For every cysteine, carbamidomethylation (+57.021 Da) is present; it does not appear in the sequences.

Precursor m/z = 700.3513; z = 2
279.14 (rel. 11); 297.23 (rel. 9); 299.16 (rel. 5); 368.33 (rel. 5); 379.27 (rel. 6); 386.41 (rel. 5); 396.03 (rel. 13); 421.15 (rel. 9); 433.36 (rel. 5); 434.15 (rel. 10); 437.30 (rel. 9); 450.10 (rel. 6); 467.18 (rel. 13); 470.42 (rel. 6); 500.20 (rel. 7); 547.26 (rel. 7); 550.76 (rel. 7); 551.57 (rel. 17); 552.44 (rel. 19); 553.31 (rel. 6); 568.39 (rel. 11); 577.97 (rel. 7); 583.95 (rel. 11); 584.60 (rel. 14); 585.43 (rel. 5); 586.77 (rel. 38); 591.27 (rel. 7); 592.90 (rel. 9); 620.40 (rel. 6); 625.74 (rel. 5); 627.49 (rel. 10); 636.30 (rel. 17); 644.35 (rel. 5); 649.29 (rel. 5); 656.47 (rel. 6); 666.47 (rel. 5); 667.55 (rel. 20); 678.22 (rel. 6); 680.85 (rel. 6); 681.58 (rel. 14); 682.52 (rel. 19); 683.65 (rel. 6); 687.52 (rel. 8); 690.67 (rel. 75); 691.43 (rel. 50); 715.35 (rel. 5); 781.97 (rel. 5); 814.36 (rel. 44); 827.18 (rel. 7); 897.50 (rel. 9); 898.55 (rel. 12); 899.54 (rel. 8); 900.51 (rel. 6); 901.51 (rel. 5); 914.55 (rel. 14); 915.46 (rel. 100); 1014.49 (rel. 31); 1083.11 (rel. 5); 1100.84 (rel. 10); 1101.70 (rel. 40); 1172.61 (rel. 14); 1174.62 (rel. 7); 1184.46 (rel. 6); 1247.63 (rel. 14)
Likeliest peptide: GAVASVTFDDFHK[Label:13C(6)]
Chance of being right: 99%
Next best: -
Calculated mass: 1398.6875 Da | Bonds covered: 10 of 12 | Order taken from the database: G1-A2, F11-H12
Identified fragments:
- 299.16: b4
- 368.33: b5-H2O
- 386.41: b5
- 437.30: y3
- 467.18: b6-H2O
- 551.57: y9^2
- 552.44: y4
- 553.31: y4 iso1
- 568.39: b7-H2O
- 586.77: y10^2
- 627.49: y11-H2O^2
- 636.30: y11^2
- 649.29: y5-H2O
- 667.55: y5
- 715.35: b8-H2O
- 814.36: y6
- 897.50: y7-H2O
- 898.55: y7-NH3
- 899.54: y7-NH3 iso1
- 915.46: y7
- 1014.49: y8
- 1101.70: y9
- 1172.61: y10
- 1247.63: b12

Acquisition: The specimen is from Mus musculus. The sample: strain: TtT/GF; material: cultured cells; silac mix: vehicle (light) and TGFβ (heavy); fraction: fraction 10. Proteins were proteolysed with trypsin. The experiment used LTQ Orbitrap as its mass spectrometer. Fragment masses are of low resolution, good to about 0.5 m/z.